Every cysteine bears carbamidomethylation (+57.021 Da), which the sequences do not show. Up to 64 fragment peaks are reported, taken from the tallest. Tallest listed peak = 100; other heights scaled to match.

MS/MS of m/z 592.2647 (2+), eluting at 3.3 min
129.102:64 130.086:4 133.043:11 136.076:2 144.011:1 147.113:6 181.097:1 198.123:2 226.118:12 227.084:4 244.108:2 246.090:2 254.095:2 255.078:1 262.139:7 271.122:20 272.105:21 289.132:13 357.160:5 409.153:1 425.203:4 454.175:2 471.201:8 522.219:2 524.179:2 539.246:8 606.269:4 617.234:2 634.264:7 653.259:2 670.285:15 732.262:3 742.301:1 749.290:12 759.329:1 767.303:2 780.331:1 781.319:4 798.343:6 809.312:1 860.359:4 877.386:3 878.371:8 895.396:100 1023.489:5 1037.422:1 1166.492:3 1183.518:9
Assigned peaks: 129.102 = y1-H2O | 130.086 = y1-NH3 | 133.043 = a1 | 136.076 = Imm-Y | 147.113 = y1 | 198.123 = int PQ-CO | 226.118 = int PQ | 246.090 = int MN | 262.139 = y2 | 271.122 = b2-H2O | 272.105 = b2-NH3 | 289.132 = b2 | 357.160 = int PQM | 409.153 = int MNY | 425.203 = y3 | 471.201 = int PQMN | 522.219 = y4-NH3 | 524.179 = int MNYD | 539.246 = y4 | 634.264 = int PQMNY | 653.259 = y5-NH3 | 670.285 = y5 | 742.301 = b6-NH3 | 749.290 = int PQMNYD | 759.329 = b6 | 780.331 = y6-H2O | 781.319 = y6-NH3 | 798.343 = y6 | 877.386 = y7-H2O | 878.371 = y7-NH3 | 895.396 = y7 | 1023.489 = y8 | 1037.422 = b8 | 1183.518 = p
Best hit: CKPQMNYDK (confidence 99%)
PTMs: only the fixed ones; Formula: C49H78N14O16S2; Matched intensity: 92%; Bond coverage: 8 of 8; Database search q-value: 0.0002; Observed mass: 1182.515 Da; Residues whose order the peaks leave open: none

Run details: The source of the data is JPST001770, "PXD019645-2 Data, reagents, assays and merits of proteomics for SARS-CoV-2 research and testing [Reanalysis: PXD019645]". The enzyme used for digestion was trypsin. Acquired on Orbitrap Fusion Lumos.